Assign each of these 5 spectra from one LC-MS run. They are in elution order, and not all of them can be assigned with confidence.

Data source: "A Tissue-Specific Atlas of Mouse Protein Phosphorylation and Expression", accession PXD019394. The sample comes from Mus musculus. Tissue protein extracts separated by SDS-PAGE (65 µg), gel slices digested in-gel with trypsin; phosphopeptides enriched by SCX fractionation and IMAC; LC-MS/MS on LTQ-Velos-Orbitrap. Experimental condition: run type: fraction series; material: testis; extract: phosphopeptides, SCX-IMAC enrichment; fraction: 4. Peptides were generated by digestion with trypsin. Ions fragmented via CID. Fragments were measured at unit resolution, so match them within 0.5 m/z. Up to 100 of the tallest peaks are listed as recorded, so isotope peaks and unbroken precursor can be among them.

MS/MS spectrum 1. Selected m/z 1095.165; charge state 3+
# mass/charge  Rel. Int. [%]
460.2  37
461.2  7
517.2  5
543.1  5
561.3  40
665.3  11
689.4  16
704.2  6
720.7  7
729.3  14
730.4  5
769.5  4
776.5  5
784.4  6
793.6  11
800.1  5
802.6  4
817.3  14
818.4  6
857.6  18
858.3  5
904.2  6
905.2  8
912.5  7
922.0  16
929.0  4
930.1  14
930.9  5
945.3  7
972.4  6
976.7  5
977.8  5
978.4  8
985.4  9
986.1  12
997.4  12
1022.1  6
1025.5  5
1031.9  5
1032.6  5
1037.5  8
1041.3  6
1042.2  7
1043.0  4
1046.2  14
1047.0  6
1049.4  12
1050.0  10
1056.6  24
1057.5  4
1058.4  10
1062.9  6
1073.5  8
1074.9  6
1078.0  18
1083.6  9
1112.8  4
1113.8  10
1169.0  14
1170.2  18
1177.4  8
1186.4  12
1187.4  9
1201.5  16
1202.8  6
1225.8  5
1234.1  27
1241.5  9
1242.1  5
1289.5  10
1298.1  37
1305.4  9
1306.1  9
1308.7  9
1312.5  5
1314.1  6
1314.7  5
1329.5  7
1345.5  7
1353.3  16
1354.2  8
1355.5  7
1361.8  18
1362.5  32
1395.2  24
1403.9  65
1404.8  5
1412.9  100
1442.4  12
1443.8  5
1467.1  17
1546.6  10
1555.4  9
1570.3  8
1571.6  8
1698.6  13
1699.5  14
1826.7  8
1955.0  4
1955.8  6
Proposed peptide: SPS[Phospho]PPQQQQQQQQQQQQQQQQQTPGMR
Reliability: 0.80
Other possibilities: S[Phospho]PSPPQQQQQQQQQQQQQQQQQTPGMR 0.10
Assigned peaks, taking the likeliest candidate: 1412.9 [b(23)++]; 1403.9 [b(23)-H2O++]; 561.3 [y(5)]; 460.2 [y(4)]; 1298.1 [b(21)++]; 1362.5 [b(22)++]; 1234.1 [b(20)++]; 857.6 [y(14)++]; 1170.2 [b(19)++]; 1467.1 [y(24)++]; 1353.3 [b(22)-H2O++]; 689.4 [y(6)]; 1201.5 [y(10)]; 729.3 [y(12)++]; 930.1 [b(8)]; 1699.5 [b(14) iso1]; 817.3 [y(7)]; 1698.6 [b(14)]; 1049.4 [y(17)++]; 1186.4 [b(10)]; 1442.4 [b(12)]; 793.6 [y(13)++]; 665.3 [y(11)++]; 1058.4 [b(9)]; 1113.8 [y(18)++]; 1305.4 [y(21)++]; 1187.4 [b(10) iso1]; 1555.4 [b(26)++]; 985.4 [y(16)++]; 1241.5 [y(20)++]; 1073.5 [y(9)]; 1826.7 [b(15)]; 1177.4 [y(19)++]; 978.4 [b(16)++]; 461.2 [y(4) iso1]; 1329.5 [y(11)]; 945.3 [y(8)]; 818.4 [y(7) iso1]; 1041.3 [b(9)-NH3]; 704.2 [b(7)-H3PO4]; 543.1 [y(5)-H2O]; 1312.5 [y(11)-NH3]; 930.9 [b(8) iso1]; 929.0 [b(16)-H3PO4++]

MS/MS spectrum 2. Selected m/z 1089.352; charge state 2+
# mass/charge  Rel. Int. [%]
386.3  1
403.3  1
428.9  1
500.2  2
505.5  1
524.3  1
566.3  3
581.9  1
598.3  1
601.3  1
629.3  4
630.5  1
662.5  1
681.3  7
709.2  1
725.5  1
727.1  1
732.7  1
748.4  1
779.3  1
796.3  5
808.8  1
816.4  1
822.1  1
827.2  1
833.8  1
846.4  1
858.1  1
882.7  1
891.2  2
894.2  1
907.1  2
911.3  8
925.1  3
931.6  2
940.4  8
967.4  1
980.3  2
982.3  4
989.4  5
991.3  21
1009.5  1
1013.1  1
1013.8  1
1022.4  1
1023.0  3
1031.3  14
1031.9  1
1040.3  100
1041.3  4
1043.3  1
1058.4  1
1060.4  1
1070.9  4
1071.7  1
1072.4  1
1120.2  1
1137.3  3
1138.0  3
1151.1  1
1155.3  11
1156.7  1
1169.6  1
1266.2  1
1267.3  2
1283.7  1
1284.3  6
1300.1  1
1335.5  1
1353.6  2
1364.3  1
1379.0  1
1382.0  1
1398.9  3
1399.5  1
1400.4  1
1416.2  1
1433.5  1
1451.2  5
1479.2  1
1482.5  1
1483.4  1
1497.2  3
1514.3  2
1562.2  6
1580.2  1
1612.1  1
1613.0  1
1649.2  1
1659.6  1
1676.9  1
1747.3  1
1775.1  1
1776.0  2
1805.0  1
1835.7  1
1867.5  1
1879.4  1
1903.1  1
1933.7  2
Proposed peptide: SLDS[Phospho]DES[Phospho]EDEDDDYQQK
Reliability: 0.98
Molecular formula: C79H118N20O48P2; Residues the ladder does not order: S1-L2, D3-E6, S7-E8, Y14-K17
Assigned peaks: 1155.3 [y(9)]; 940.4 [y(15)-H3PO4++]; 911.3 [y(7)]; 681.3 [y(5)]; 1284.3 [b(11)-H3PO4]; 1562.2 [y(12)-H2O]; 989.4 [y(15)++]; 1451.2 [y(11)]; 629.3 [b(6)-H3PO4]; 1497.2 [b(12)]; 1023.0 [b(8)]; 1137.3 [y(9)-H2O]; 566.3 [y(4)]; 1138.0 [b(9)]; 925.1 [b(8)-H3PO4]; 1514.3 [b(13)-H3PO4]; 500.2 [b(5)-H3PO4]; 1482.5 [y(12)-H3PO4]; 1483.4 [y(12)-H3PO4 iso1]

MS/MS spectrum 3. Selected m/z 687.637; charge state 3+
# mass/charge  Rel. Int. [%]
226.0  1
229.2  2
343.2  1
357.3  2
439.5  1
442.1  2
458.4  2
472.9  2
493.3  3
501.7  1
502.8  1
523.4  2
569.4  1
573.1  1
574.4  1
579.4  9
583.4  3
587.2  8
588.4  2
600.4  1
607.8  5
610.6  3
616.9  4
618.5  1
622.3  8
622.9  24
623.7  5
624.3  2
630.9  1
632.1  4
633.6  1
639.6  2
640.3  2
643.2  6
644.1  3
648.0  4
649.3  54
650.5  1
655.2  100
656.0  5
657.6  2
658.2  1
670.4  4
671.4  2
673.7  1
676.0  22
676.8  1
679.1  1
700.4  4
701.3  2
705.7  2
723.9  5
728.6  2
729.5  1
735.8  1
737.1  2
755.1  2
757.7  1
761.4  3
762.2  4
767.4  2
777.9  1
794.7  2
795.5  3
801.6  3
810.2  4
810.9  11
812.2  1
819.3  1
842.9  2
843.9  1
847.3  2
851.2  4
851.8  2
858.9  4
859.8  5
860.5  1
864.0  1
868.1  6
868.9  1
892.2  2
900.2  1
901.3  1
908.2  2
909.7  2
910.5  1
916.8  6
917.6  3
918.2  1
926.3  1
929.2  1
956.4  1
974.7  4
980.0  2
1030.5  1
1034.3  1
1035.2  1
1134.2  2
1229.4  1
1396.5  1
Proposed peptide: LDNVS[Phospho]HTPSS[Phospho]YIETLPK
Reliability: 0.35
Other possibilities: LDNVSHT[Phospho]PSS[Phospho]YIETLPK 0.20; LDNVS[Phospho]HTPS[Phospho]SYIETLPK 0.10; LDNVS[Phospho]HTPSSY[Phospho]IETLPK 0.10; something unlisted 0.25
Assigned peaks, taking the likeliest candidate: 655.2 [p-H3PO4+++]; 649.3 [y(11)-H2O++]; 579.4 [y(15)-H3PO4+++]; 587.2 [y(5)]; 916.8 [y(15)++]; 868.1 [y(15)-H3PO4++]; 607.8 [y(10)++]; 859.8 [y(14)++]; 632.1 [b(11)-H3PO4++]; 974.7 [y(16)++]; 700.4 [y(6)]; 761.4 [y(13)-H3PO4++]; 472.9 [b(8)++]; 458.4 [y(4)]; 701.3 [y(6) iso1]

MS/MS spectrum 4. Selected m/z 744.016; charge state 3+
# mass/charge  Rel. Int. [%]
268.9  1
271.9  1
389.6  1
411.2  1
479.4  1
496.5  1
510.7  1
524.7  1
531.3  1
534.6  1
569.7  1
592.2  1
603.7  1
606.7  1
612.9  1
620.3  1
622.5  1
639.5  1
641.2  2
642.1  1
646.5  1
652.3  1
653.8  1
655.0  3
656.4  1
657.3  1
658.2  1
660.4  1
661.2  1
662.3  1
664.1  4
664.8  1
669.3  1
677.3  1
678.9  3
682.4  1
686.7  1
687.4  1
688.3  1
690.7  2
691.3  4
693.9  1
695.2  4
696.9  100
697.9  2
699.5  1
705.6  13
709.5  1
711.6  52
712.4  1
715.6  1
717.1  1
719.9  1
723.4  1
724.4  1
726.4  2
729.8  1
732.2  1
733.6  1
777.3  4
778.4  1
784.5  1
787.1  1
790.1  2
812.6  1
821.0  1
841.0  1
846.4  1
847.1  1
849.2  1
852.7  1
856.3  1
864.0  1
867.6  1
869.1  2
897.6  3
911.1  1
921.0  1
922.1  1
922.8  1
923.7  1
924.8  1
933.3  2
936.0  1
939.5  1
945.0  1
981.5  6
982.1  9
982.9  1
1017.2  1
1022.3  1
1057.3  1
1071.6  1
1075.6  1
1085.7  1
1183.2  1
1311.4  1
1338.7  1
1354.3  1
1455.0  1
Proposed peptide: TS[Phospho]PAGGTWSSVVSGVPRLS[Phospho]PK
Reliability: 0.65
Other possibilities: T[Phospho]SPAGGTWSSVVSGVPRLS[Phospho]PK 0.10; something unlisted 0.25
Assigned peaks, taking the likeliest candidate: 696.9 [y(13)++]; 711.6 [p-H3PO4+++]; 981.5 [y(19)++]; 777.3 [y(6)]; 655.0 [y(19)+++]; 897.6 [y(17)++]; 869.1 [y(16)++]; 778.4 [y(6) iso1]

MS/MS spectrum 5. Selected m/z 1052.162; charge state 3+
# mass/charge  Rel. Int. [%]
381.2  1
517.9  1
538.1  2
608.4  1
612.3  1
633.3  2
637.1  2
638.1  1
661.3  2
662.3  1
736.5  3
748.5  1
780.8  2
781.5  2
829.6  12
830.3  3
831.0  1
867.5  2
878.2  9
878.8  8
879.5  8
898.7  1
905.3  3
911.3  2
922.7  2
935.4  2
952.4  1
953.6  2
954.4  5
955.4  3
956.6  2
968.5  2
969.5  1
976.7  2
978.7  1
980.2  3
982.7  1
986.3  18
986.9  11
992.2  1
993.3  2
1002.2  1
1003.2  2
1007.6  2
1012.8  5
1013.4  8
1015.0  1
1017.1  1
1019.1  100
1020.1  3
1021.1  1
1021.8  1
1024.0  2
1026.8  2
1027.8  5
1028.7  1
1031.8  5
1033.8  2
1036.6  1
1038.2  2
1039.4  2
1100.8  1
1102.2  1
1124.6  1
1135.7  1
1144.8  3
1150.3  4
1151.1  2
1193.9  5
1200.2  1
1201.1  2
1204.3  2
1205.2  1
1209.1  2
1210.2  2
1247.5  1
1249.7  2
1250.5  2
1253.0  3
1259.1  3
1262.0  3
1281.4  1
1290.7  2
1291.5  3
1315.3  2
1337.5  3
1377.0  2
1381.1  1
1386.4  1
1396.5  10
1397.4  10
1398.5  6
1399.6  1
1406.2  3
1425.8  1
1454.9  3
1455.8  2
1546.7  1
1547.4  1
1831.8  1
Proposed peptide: no peptide assigned